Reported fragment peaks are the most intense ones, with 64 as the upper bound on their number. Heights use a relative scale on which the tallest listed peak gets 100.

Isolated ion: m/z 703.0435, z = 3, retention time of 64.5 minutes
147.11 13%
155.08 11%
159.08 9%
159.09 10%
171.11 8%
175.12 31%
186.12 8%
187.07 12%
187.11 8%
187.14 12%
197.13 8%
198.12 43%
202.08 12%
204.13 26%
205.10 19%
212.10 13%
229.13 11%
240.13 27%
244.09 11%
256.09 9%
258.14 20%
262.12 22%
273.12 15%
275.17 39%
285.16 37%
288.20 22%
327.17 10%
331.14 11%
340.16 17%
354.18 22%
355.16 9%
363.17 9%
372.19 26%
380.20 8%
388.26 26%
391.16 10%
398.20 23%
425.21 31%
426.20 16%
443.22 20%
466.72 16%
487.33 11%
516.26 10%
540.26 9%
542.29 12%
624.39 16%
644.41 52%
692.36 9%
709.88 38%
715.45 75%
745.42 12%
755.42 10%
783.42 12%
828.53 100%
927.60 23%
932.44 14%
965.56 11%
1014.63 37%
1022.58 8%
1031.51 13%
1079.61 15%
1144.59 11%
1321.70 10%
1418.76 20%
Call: [Carbamidomethyl]-LNSAVFPGGQGGPLMHVIAGK (prob. 90%)
Mods: carbamidomethylation on the N-terminus | Chemical formula: C94H151N27O26S | Precursor error: +2.0 ppm | Explained intensity: 42% | Bond coverage: 17 of 20 | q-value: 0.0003 | Protein: Serine hydroxymethyltransferase (glyA, Q8XA55) | Position in protein: 252-272 | Protein's organism: Escherichia coli | Residues the ladder does not order: G8-Q10, P13-L14
Peak labels:
147.11 13% [y1]
155.08 11% [?]
159.08 9% [?]
159.09 10% [?]
171.11 8% [b1]
175.12 31% [?]
186.12 8% [y2-H2O]
187.07 12% [?]
187.11 8% [y2-NH3]
187.14 12% [?]
197.13 8% [?]
198.12 43% [?]
202.08 12% [?]
204.13 26% [y2]
205.10 19% [?]
212.10 13% [int(PGG)]
229.13 11% [?]
240.13 27% [?]
244.09 11% [?]
256.09 9% [?]
258.14 20% [y3-NH3]
262.12 22% [?]
273.12 15% [int(NSA)]
275.17 39% [y3]
285.16 37% [b2]
288.20 22% [?]
327.17 10% [?]
331.14 11% [?]
340.16 17% [int(PGGQ)]
354.18 22% [b3-H2O]
355.16 9% [b3-NH3]
363.17 9% [?]
372.19 26% [b3]
380.20 8% [?]
388.26 26% [y4]
391.16 10% [?]
398.20 23% [?]
425.21 31% [b4-H2O]
426.20 16% [b4-NH3]
443.22 20% [b4]
466.72 16% [?]
487.33 11% [y5]
516.26 10% [?]
540.26 9% [?]
542.29 12% [b5]
624.39 16% [y6]
644.41 52% [?]
692.36 9% [?]
709.88 38% [y15++]
715.45 75% [?]
745.42 12% [?]
755.42 10% [y7]
783.42 12% [y16++]
828.53 100% [?]
927.60 23% [?]
932.44 14% [?]
965.56 11% [y9]
1014.63 37% [?]
1022.58 8% [y10]
1031.51 13% [?]
1079.61 15% [y11]
1144.59 11% [?]
1321.70 10% [y14]
1418.76 20% [y15]

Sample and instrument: The material is from Escherichia coli. The sample was digested using trypsin. The instrument was Q Exactive, and the fragmentation method was HCD.